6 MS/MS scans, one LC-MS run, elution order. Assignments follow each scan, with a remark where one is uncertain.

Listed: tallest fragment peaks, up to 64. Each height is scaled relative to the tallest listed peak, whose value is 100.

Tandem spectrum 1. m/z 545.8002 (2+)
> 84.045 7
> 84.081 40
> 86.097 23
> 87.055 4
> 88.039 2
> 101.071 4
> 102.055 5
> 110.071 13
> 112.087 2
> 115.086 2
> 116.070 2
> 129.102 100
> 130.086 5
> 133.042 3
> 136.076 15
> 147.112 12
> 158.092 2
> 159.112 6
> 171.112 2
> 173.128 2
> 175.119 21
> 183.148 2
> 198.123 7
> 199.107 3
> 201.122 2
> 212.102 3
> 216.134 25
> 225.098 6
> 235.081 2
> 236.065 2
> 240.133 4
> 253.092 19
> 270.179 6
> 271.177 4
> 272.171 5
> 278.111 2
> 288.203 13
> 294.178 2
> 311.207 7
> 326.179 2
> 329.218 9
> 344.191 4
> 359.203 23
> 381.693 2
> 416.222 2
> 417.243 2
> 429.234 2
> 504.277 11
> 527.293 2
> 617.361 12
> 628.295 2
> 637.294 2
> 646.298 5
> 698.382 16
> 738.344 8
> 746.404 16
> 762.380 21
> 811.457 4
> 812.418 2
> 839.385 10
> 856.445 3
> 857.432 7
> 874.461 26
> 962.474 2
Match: SKQEISEIR isolated at M+1
Est. probability: 0.99
Cleavages seen: 7 of 8 | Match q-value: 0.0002 | Measured neutral mass: 1089.586 Da (M+1 peak)
Identified fragments:
> 84.045 7 (immonium E-H2O)
> 84.081 40 (immonium K-NH3)
> 86.097 23 (immonium L/I)
> 87.055 4 (unknown)
> 88.039 2 (unknown)
> 101.071 4 (immonium Q)
> 102.055 5 (immonium E)
> 110.071 13 (unknown)
> 112.087 2 (immonium R-NH3)
> 115.086 2 (unknown)
> 116.070 2 (unknown)
> 129.102 100 (unknown)
> 130.086 5 (unknown)
> 133.042 3 (unknown)
> 136.076 15 (unknown)
> 147.112 12 (unknown)
> 158.092 2 (y_1-NH3)
> 159.112 6 (unknown)
> 171.112 2 (unknown)
> 173.128 2 (unknown)
> 175.119 21 (y_1)
> 183.148 2 (unknown)
> 198.123 7 (b_2-H2O)
> 199.107 3 (b_2-NH3)
> 201.122 2 (unknown)
> 212.102 3 (unknown)
> 216.134 25 (b_2)
> 225.098 6 (unknown)
> 235.081 2 (unknown)
> 236.065 2 (unknown)
> 240.133 4 (unknown)
> 253.092 19 (unknown)
> 270.179 6 (unknown)
> 271.177 4 (y_2-NH3)
> 272.171 5 (unknown)
> 278.111 2 (unknown)
> 288.203 13 (y_2)
> 294.178 2 (unknown)
> 311.207 7 (unknown)
> 326.179 2 (b_3-H2O)
> 329.218 9 (unknown)
> 344.191 4 (b_3)
> 359.203 23 (unknown)
> 381.693 2 (unknown)
> 416.222 2 (unknown)
> 417.243 2 (y_3)
> 429.234 2 (unknown)
> 504.277 11 (y_4)
> 527.293 2 (unknown)
> 617.361 12 (y_5)
> 628.295 2 (unknown)
> 637.294 2 (unknown)
> 646.298 5 (unknown)
> 698.382 16 (unknown)
> 738.344 8 (unknown)
> 746.404 16 (y_6)
> 762.380 21 (unknown)
> 811.457 4 (unknown)
> 812.418 2 (unknown)
> 839.385 10 (unknown)
> 856.445 3 (y_7-H2O)
> 857.432 7 (y_7-NH3)
> 874.461 26 (y_7)
> 962.474 2 (unknown)

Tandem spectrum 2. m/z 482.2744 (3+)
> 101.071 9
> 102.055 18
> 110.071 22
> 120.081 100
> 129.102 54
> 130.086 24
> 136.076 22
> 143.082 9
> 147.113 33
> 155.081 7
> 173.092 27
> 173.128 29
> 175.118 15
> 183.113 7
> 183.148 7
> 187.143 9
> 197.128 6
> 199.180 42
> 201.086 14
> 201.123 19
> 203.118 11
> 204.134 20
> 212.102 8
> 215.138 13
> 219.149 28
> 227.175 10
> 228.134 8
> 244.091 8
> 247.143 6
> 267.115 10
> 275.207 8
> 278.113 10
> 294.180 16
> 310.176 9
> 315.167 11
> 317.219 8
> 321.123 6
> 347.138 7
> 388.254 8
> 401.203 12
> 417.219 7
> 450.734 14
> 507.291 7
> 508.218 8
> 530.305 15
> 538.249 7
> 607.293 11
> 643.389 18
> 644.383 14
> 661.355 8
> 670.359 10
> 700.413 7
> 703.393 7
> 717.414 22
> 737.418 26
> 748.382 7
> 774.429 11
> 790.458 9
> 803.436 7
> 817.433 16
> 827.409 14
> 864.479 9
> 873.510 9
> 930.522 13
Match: AEISILNEKLEGK isolated at M+1
Est. probability: 0.99
Cleavages seen: 7 of 12 | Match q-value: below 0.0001 | Measured neutral mass: 1443.801 Da (M+1 peak)
Identified fragments:
> 101.071 9 (unknown)
> 102.055 18 (immonium E)
> 110.071 22 (unknown)
> 120.081 100 (unknown)
> 129.102 54 (y_1-H2O)
> 130.086 24 (y_1-NH3)
> 136.076 22 (unknown)
> 143.082 9 (unknown)
> 147.113 33 (y_1)
> 155.081 7 (unknown)
> 173.092 27 (a_2)
> 173.128 29 (unknown)
> 175.118 15 (unknown)
> 183.113 7 (unknown)
> 183.148 7 (unknown)
> 187.143 9 (unknown)
> 197.128 6 (unknown)
> 199.180 42 (unknown)
> 201.086 14 (b_2)
> 201.123 19 (unknown)
> 203.118 11 (unknown)
> 204.134 20 (y_2)
> 212.102 8 (unknown)
> 215.138 13 (unknown)
> 219.149 28 (unknown)
> 227.175 10 (unknown)
> 228.134 8 (unknown)
> 244.091 8 (unknown)
> 247.143 6 (unknown)
> 267.115 10 (unknown)
> 275.207 8 (unknown)
> 278.113 10 (unknown)
> 294.180 16 (unknown)
> 310.176 9 (unknown)
> 315.167 11 (y_3-H2O)
> 317.219 8 (unknown)
> 321.123 6 (unknown)
> 347.138 7 (unknown)
> 388.254 8 (unknown)
> 401.203 12 (b_4)
> 417.219 7 (unknown)
> 450.734 14 (unknown)
> 507.291 7 (unknown)
> 508.218 8 (unknown)
> 530.305 15 (unknown)
> 538.249 7 (unknown)
> 607.293 11 (unknown)
> 643.389 18 (unknown)
> 644.383 14 (unknown)
> 661.355 8 (unknown)
> 670.359 10 (unknown)
> 700.413 7 (unknown)
> 703.393 7 (y_6)
> 717.414 22 (unknown)
> 737.418 26 (unknown)
> 748.382 7 (unknown)
> 774.429 11 (unknown)
> 790.458 9 (unknown)
> 803.436 7 (unknown)
> 817.433 16 (y_7)
> 827.409 14 (unknown)
> 864.479 9 (unknown)
> 873.510 9 (unknown)
> 930.522 13 (y_8)

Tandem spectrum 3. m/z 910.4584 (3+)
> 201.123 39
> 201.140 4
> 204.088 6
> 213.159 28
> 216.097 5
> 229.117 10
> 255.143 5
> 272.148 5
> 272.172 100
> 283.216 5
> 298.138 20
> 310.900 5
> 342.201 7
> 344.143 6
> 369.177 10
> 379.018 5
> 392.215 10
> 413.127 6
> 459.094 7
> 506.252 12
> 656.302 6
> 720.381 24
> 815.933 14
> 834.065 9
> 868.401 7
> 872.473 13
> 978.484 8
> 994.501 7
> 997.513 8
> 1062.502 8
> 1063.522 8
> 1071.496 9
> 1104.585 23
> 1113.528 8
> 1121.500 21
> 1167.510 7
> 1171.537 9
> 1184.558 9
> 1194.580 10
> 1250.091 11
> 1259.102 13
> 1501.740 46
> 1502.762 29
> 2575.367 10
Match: none found
Measured neutral mass: 2728.353 Da

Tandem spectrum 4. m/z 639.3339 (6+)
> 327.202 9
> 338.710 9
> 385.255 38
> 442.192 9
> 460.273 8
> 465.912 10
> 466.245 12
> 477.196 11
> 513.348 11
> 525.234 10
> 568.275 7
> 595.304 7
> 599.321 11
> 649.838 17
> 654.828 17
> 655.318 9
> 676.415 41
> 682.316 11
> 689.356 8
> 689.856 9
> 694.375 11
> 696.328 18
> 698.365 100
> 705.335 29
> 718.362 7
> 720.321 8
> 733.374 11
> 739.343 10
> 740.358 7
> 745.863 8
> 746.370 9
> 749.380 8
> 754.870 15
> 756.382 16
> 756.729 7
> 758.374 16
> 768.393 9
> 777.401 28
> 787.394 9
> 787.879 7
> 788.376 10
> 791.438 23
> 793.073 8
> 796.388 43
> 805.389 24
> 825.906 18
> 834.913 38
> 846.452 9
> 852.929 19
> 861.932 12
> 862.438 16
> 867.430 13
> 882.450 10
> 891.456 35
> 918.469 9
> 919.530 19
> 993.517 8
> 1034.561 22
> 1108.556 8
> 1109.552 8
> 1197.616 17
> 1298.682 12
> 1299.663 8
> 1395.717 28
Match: LDTTHNGKPSQETVTLLNVLDGTPTYDKDYKPLR isolated at M+1
Est. probability: 0.95
Cleavages seen: 21 of 33 | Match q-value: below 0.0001 | Measured neutral mass: 3829.960 Da (M+1 peak)
Identified fragments:
> 327.202 9 (internal-LNV)
> 338.710 9 (y_5²⁺)
> 385.255 38 (y_3)
> 442.192 9 (internal-PSQE)
> 460.273 8 (y_7²⁺)
> 465.912 10 (y_11³⁺)
> 466.245 12 (y_11³⁺ 13C)
> 477.196 11 (internal-PTYD)
> 513.348 11 (y_4)
> 525.234 10 (unknown)
> 568.275 7 (b_5)
> 595.304 7 (unknown)
> 599.321 11 (y_9²⁺)
> 649.838 17 (y_10²⁺)
> 654.828 17 (unknown)
> 655.318 9 (unknown)
> 676.415 41 (y_5)
> 682.316 11 (b_6)
> 689.356 8 (y_11-H2O²⁺)
> 689.856 9 (y_11-NH3²⁺)
> 694.375 11 (unknown)
> 696.328 18 (b_13-H2O²⁺)
> 698.365 100 (y_11²⁺)
> 705.335 29 (b_13²⁺)
> 718.362 7 (unknown)
> 720.321 8 (internal-PTYDKD)
> 733.374 11 (unknown)
> 739.343 10 (b_7)
> 740.358 7 (unknown)
> 745.863 8 (b_14-H2O²⁺)
> 746.370 9 (b_14-H2O²⁺ 13C)
> 749.380 8 (unknown)
> 754.870 15 (b_14²⁺)
> 756.382 16 (unknown)
> 756.729 7 (unknown)
> 758.374 16 (unknown)
> 768.393 9 (y_13-H2O²⁺)
> 777.401 28 (y_13²⁺)
> 787.394 9 (unknown)
> 787.879 7 (unknown)
> 788.376 10 (unknown)
> 791.438 23 (y_6)
> 793.073 8 (unknown)
> 796.388 43 (b_15-H2O²⁺)
> 805.389 24 (b_15²⁺)
> 825.906 18 (y_14-H2O²⁺)
> 834.913 38 (y_14²⁺)
> 846.452 9 (unknown)
> 852.929 19 (b_16-H2O²⁺)
> 861.932 12 (b_16²⁺)
> 862.438 16 (b_16²⁺ 13C)
> 867.430 13 (b_8)
> 882.450 10 (y_15-H2O²⁺)
> 891.456 35 (y_15²⁺)
> 918.469 9 (b_17²⁺)
> 919.530 19 (y_7)
> 993.517 8 (unknown)
> 1034.561 22 (y_8)
> 1108.556 8 (unknown)
> 1109.552 8 (unknown)
> 1197.616 17 (y_9)
> 1298.682 12 (y_10)
> 1299.663 8 (unknown)
> 1395.717 28 (y_11)

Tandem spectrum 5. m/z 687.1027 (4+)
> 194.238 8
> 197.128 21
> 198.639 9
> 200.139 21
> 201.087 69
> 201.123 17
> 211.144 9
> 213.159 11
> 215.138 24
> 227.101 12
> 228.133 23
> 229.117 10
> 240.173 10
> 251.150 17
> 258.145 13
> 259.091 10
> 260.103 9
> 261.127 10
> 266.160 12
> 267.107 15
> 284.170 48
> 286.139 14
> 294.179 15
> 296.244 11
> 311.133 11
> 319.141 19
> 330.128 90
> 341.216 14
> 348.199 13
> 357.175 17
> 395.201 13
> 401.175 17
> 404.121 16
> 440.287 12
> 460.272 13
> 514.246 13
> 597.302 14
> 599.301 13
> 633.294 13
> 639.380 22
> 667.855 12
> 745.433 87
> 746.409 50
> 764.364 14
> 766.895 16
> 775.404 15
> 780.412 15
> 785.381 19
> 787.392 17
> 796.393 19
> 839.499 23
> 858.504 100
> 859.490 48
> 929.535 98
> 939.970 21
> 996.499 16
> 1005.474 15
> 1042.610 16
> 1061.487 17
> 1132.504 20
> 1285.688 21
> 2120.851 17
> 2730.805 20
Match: NGFSPLHLAAQEGHTDMVSLLLEHK isolated at M+1
Est. probability: 0.90
Cleavages seen: 8 of 24 | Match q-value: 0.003 | Measured neutral mass: 2744.382 Da (M+1 peak)
Identified fragments:
> 194.238 8 (unknown)
> 197.128 21 (unknown)
> 198.639 9 (unknown)
> 200.139 21 (unknown)
> 201.087 69 (unknown)
> 201.123 17 (unknown)
> 211.144 9 (unknown)
> 213.159 11 (unknown)
> 215.138 24 (unknown)
> 227.101 12 (unknown)
> 228.133 23 (unknown)
> 229.117 10 (unknown)
> 240.173 10 (unknown)
> 251.150 17 (unknown)
> 258.145 13 (unknown)
> 259.091 10 (unknown)
> 260.103 9 (unknown)
> 261.127 10 (unknown)
> 266.160 12 (y_2-H2O)
> 267.107 15 (unknown)
> 284.170 48 (y_2)
> 286.139 14 (unknown)
> 294.179 15 (unknown)
> 296.244 11 (unknown)
> 311.133 11 (unknown)
> 319.141 19 (b_3)
> 330.128 90 (unknown)
> 341.216 14 (unknown)
> 348.199 13 (unknown)
> 357.175 17 (unknown)
> 395.201 13 (y_3-H2O)
> 401.175 17 (unknown)
> 404.121 16 (unknown)
> 440.287 12 (unknown)
> 460.272 13 (unknown)
> 514.246 13 (unknown)
> 597.302 14 (unknown)
> 599.301 13 (unknown)
> 633.294 13 (unknown)
> 639.380 22 (y_5)
> 667.855 12 (unknown)
> 745.433 87 (unknown)
> 746.409 50 (unknown)
> 764.364 14 (unknown)
> 766.895 16 (unknown)
> 775.404 15 (unknown)
> 780.412 15 (y_21³⁺)
> 785.381 19 (unknown)
> 787.392 17 (unknown)
> 796.393 19 (y_14-NH3²⁺)
> 839.499 23 (y_7)
> 858.504 100 (unknown)
> 859.490 48 (unknown)
> 929.535 98 (unknown)
> 939.970 21 (y_17²⁺)
> 996.499 16 (y_18²⁺)
> 1005.474 15 (unknown)
> 1042.610 16 (unknown)
> 1061.487 17 (unknown)
> 1132.504 20 (unknown)
> 1285.688 21 (y_11)
> 2120.851 17 (unknown)
> 2730.805 20 (unknown)

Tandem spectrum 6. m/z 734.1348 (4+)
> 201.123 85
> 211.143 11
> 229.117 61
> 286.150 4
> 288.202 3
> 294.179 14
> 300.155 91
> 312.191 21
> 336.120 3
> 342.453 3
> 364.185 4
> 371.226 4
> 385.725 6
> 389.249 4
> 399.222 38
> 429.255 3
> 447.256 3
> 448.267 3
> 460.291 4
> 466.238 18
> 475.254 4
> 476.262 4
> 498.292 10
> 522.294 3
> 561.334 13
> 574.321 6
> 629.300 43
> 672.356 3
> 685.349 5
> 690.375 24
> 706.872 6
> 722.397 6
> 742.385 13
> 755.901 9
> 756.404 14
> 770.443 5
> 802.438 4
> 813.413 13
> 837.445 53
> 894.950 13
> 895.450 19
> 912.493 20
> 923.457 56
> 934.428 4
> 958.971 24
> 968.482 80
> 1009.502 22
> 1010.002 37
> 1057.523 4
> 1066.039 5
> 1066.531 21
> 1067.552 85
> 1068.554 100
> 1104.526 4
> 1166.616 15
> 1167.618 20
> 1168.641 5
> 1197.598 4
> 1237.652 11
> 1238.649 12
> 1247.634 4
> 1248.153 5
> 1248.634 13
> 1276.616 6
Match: DLPLTYVLTAGYDVLRDDGLIYYQR isolated at M+1
Est. probability: 0.99
Cleavages seen: 13 of 24 | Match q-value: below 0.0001 | Measured neutral mass: 2932.510 Da (M+1 peak)
Identified fragments:
> 201.123 85 (a_2)
> 211.143 11 (unknown)
> 229.117 61 (b_2)
> 286.150 4 (y_2-NH3)
> 288.202 3 (unknown)
> 294.179 14 (internal-PLT-H2O)
> 300.155 91 (unknown)
> 312.191 21 (internal-PLT)
> 336.120 3 (internal-GYD)
> 342.453 3 (unknown)
> 364.185 4 (internal-TYV)
> 371.226 4 (unknown)
> 385.725 6 (unknown)
> 389.249 4 (unknown)
> 399.222 38 (internal-DGLI)
> 429.255 3 (unknown)
> 447.256 3 (internal-GLIY)
> 448.267 3 (unknown)
> 460.291 4 (unknown)
> 466.238 18 (y_3)
> 475.254 4 (internal-PLTY)
> 476.262 4 (unknown)
> 498.292 10 (unknown)
> 522.294 3 (b_5-H2O)
> 561.334 13 (unknown)
> 574.321 6 (internal-PLTYV)
> 629.300 43 (y_4)
> 672.356 3 (unknown)
> 685.349 5 (b_6-H2O)
> 690.375 24 (unknown)
> 706.872 6 (unknown)
> 722.397 6 (unknown)
> 742.385 13 (y_5)
> 755.901 9 (y_12²⁺)
> 756.404 14 (y_12²⁺ 13C)
> 770.443 5 (unknown)
> 802.438 4 (b_7)
> 813.413 13 (y_13²⁺)
> 837.445 53 (unknown)
> 894.950 13 (y_14²⁺)
> 895.450 19 (y_14²⁺ 13C)
> 912.493 20 (y_7)
> 923.457 56 (y_15²⁺)
> 934.428 4 (unknown)
> 958.971 24 (y_16²⁺)
> 968.482 80 (unknown)
> 1009.502 22 (y_17²⁺)
> 1010.002 37 (y_17²⁺ 13C)
> 1057.523 4 (y_18-NH3²⁺)
> 1066.039 5 (y_18²⁺)
> 1066.531 21 (unknown)
> 1067.552 85 (unknown)
> 1068.554 100 (unknown)
> 1104.526 4 (unknown)
> 1166.616 15 (unknown)
> 1167.618 20 (unknown)
> 1168.641 5 (unknown)
> 1197.598 4 (unknown)
> 1237.652 11 (unknown)
> 1238.649 12 (unknown)
> 1247.634 4 (y_21²⁺)
> 1248.153 5 (unknown)
> 1248.634 13 (unknown)
> 1276.616 6 (unknown)

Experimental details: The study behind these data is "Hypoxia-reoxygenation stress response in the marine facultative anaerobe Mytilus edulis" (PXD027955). organism=Mytilus edulis. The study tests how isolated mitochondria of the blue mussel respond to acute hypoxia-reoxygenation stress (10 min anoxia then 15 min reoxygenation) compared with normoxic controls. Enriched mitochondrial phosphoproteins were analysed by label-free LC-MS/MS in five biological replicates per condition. Sample details: material: digestive gland mitochondria; extract: phosphoprotein enrichment; treatment: hypoxia-reoxygenation (10 min anoxia, 15 min reoxygenation). The proteins were cleaved with trypsin. The mass spectrometer was Q Exactive.